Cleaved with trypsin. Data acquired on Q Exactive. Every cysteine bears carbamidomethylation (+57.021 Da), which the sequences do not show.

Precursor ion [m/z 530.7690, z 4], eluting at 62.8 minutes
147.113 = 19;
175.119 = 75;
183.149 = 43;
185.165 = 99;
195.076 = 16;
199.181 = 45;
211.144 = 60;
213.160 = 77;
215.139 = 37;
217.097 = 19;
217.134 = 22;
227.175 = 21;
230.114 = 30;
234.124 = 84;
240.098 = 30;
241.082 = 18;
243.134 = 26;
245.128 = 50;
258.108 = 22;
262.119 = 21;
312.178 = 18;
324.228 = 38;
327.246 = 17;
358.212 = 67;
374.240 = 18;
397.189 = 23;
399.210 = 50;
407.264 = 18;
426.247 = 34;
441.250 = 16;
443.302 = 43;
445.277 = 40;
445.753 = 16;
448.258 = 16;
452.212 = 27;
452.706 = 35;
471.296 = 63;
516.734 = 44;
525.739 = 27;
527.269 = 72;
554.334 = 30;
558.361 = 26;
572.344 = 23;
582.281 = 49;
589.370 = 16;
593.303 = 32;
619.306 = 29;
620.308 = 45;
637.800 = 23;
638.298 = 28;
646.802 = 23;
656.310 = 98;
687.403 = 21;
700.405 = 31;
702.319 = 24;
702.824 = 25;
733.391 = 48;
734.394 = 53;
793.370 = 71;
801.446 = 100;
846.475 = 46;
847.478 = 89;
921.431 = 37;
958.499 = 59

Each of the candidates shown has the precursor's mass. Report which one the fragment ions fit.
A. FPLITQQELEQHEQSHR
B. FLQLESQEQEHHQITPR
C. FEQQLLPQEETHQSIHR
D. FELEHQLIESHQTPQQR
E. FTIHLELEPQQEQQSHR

A; FPLITQQELEQHEQSHR. The b and y ion matches total 16 for A, 1 for B, 2 for C, 2 for D and 4 for E.

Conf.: confident, 98%
Peak annotations: 175.119 (y1); 217.134 (a2); 245.128 (b2); 312.178 (y2); 324.228 (internal PLI); 358.212 (b3); 397.189 (y6(2+)); 399.210 (y3); 443.302 (a4); 452.212 (y7-18(2+)); 452.706 (y7-17(2+)); 471.296 (b4); 516.734 (y8-18(2+)); 525.739 (y8(2+)); 527.269 (y4); 554.334 (b5-18); 572.344 (b5); 582.281 (y9(2+)); 637.800 (y10-18(2+)); 638.298 (y5-18); 646.802 (y10(2+)); 656.310 (y5); 700.405 (b6); 702.319 (y11-17(2+)); 702.824 (y11-17(2+) isotope); 793.370 (y6); 921.431 (y7)